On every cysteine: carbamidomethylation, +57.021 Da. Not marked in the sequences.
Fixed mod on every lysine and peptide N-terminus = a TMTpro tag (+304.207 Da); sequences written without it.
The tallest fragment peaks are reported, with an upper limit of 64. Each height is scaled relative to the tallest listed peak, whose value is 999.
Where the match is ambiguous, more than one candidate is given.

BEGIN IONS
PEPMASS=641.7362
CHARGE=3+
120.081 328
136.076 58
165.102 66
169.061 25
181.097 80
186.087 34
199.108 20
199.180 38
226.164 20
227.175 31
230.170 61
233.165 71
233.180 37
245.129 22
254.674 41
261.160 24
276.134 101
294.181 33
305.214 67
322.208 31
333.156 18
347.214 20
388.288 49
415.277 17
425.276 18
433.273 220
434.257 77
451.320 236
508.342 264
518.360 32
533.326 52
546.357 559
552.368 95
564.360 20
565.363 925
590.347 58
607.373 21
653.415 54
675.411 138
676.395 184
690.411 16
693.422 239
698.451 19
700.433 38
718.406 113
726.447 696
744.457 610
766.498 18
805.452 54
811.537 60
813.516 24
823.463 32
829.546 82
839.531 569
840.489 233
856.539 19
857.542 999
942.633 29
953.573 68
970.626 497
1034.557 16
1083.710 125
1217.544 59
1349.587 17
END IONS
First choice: QLPTLILFQGGK, confident, 99%
Mods: only the fixed ones
Molecular formula: C78[13C]14H153N17[15N]4O22
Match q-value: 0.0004
Organism: Python bivittatus
Measured neutral mass: 1922.187 Da
Stretches of unproven order: P3-T4
Annotation: 120.081: immonium F, 181.097: int PT-H2O, 186.087: int QG, 199.108: int PT, 199.180: int LI-CO, 226.164: y1++, 227.175: int LI, 233.165: int LF-CO, 254.674: y2++, 261.160: int LF, 276.134: int FQ, 305.214: cleaved tag, 333.156: int FQG, 347.214: y4++, 425.276: int LPTL, 433.273: b1, 451.320: y1, 508.342: y2, 518.360: a2, 546.357: b2, 565.363: y3, 675.411: y4-H2O, 676.395: y4-NH3, 693.422: y4, 726.447: b4-H2O, 744.457: b4, 823.463: y5-NH3, 829.546: a5, 839.531: b5-H2O, 840.489: y5, 857.542: b5, 942.633: a6, 953.573: y6, 970.626: b6, 1083.710: b7

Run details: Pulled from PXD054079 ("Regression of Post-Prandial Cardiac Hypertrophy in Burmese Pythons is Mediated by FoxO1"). This sample is of Python bivittatus origin. Proteins were proteolysed with trypsin. The mass spectrometer used for acquisition was Q Exactive HF-X. Fragment peaks have been charge-reduced to 1+ wherever their charge could be determined.